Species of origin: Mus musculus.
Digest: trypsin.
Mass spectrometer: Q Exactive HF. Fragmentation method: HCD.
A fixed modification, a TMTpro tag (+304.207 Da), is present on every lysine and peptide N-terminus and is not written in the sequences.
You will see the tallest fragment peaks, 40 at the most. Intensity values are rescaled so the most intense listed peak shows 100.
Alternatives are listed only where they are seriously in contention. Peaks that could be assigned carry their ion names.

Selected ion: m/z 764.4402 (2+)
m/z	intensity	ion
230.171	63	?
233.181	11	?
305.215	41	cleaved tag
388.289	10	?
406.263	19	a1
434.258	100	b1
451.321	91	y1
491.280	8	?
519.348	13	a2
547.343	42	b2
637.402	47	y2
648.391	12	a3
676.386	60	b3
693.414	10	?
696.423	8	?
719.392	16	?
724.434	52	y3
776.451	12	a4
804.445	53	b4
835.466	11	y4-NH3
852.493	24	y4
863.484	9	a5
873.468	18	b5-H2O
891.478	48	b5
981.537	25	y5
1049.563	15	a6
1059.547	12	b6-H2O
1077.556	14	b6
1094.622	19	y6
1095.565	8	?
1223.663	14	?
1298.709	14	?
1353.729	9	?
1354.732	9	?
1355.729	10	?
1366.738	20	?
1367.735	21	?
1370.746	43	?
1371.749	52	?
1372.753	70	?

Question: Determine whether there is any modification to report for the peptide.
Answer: Nope.

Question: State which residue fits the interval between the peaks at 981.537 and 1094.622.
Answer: That is a gap of 113.085, so it matches leucine or isoleucine (L/I) (residue mass 113.084).

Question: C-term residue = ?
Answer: K = lysine.

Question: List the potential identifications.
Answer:
* EIEQSWK, probability 99%

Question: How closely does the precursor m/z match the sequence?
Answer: The error is +4.5 ppm relative to the theoretical m/z of 764.4368.

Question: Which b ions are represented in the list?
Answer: b1, b2, b3, b4, b5 and b6.

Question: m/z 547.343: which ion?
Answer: Peak m/z 547.343 -> b2: the first 2 residues (EI), charge 1+.